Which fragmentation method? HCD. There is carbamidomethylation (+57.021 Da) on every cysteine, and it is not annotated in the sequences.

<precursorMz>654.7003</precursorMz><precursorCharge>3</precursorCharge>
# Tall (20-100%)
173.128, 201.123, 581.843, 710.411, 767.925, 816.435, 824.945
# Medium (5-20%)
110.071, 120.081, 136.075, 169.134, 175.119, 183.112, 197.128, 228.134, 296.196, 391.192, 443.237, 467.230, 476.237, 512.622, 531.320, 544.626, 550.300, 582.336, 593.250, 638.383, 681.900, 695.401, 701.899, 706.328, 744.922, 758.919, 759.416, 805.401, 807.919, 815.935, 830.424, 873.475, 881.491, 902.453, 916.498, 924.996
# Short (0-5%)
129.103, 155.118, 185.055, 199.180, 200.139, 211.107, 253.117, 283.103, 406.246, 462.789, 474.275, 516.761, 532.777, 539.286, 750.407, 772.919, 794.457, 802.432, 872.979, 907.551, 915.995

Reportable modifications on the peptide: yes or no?
Yes, as follows: deamidation on N5.

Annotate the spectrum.
y1 = 175.119 | y4 = 443.237 | y7^2 = 406.246 | y8^2 = 462.789 | y9^2 = 531.320 | y10^2 = 581.843 | y11^2 = 638.383 | y12^2 = 681.900 | y13^2 = 710.411 | y14^2 = 767.925 | y15^2 = 824.945 | y15^3 = 550.300 | y16^2 = 881.491 | y17^2 = 924.996 | b2 = 201.123 | y7-17 = 794.457 | y8-17 = 907.551 | y13-17^2 = 701.899 | y14-18^2 = 758.919 | y14-17^2 = 759.416 | y15-18^2 = 815.935 | y15-17^2 = 816.435 | y16-17^2 = 872.979 | y17-18^2 = 915.995 | y17-17^2 = 916.498 | b2-18 = 183.112 | b3-18 = 296.196 | a2 = 173.128 | internal LN-28 = 200.139 | internal LN = 228.134 | immonium H = 110.071 | y16-17^2+i = 873.475

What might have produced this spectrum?
1) LSLNN[Deamidated]GSITHLVIRPNGR - 0.99